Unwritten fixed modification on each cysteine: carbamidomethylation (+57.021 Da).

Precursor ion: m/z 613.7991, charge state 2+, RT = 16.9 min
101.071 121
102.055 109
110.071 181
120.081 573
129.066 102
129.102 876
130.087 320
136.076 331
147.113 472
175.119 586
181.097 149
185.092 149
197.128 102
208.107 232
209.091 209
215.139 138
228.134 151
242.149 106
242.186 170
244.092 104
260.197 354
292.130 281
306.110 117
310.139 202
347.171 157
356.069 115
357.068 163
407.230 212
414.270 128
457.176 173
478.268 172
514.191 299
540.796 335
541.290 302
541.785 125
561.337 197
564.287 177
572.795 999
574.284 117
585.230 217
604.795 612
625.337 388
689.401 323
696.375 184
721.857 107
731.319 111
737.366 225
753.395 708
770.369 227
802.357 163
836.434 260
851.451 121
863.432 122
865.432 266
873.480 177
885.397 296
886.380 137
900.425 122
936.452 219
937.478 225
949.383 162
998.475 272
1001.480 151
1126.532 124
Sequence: QPTM[Oxidation]GAFAM[Oxidation]IK (almost certain, 99%)
Modifications: oxidation on M4 and oxidation on M9
Chemical formula: C53H87N13O16S2
Monoisotopic mass: 1225.5835 Da
Precursor error: +0.1 ppm
Explained intensity: 55%
Backbone bonds with an ion: 9 of 10
Observed mass: 1225.584 Da
Stretches of unproven order: Q1-P2
Peak labels:
* 101.071 = a(1)
* 120.081 = immonium F
* 129.102 = y(1)-H2O
* 130.087 = y(1)-NH3
* 147.113 = y(1)
* 208.107 = b(2)-H2O
* 209.091 = b(2)-NH3
* 242.186 = y(2)-H2O
* 260.197 = y(2)
* 306.110 = int(TM[Oxidation]G)
* 310.139 = b(3)-NH3
* 347.171 = int(GAFA)
* 407.230 = y(3)
* 414.270 = y(4)-CH4SO
* 457.176 = b(4)-NH3
* 478.268 = y(4)
* 514.191 = b(5)-NH3
* 561.337 = y(5)-CH4SO
* 585.230 = b(6)-NH3
* 604.795 = p-H2O++
* 625.337 = y(5)
* 689.401 = y(7)-CH4SO
* 696.375 = y(6)
* 731.319 = b(7)-H2O
* 753.395 = y(7)
* 802.357 = b(8)-H2O
* 836.434 = y(8)-CH4SO
* 900.425 = y(8)
* 937.478 = y(9)-CH4SO
* 949.383 = b(9)-H2O
* 1001.480 = y(9)

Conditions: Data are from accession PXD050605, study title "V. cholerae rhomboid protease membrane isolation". Origin (species): Vibrio cholerae O1 biovar El Tor str. N16961. Recorded for this sample: strain: N16961; material: membrane fraction; fraction: gel band 10. The proteins had been digested by trypsin. MS/MS acquired on Orbitrap Fusion Lumos.